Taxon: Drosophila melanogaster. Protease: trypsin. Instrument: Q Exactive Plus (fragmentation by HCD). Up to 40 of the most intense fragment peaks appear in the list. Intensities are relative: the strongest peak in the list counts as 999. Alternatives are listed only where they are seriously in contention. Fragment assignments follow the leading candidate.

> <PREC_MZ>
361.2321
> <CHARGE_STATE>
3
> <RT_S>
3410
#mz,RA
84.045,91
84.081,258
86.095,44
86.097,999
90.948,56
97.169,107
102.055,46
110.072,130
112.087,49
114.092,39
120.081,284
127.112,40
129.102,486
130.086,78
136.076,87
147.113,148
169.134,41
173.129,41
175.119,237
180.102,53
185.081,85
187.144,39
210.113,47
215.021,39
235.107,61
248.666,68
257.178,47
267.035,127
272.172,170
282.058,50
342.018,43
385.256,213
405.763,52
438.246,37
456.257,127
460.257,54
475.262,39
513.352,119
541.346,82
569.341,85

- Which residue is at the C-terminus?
  R = arginine.

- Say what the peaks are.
  175.12 y1 +R | 272.17 y2 +P | 385.26 y3 +L | 513.35 y4 +K | 257.18 y4++ | 456.26 b4 | 569.34 b5 +L | 405.76 b7++ +KL | 248.67 y4-NH3++ | 438.25 b4-H2O | 541.35 precursor++ | 84.08 immonium K-NH3 | 86.10 immonium L/I | 112.09 immonium R-NH3

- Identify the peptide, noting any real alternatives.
  RPTTLKLPR
Certainty: 0.99

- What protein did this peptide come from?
  IP17216p (RpL23a, A1A6X4), residues 161 to 169.

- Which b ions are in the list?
  b4, b5 and b7.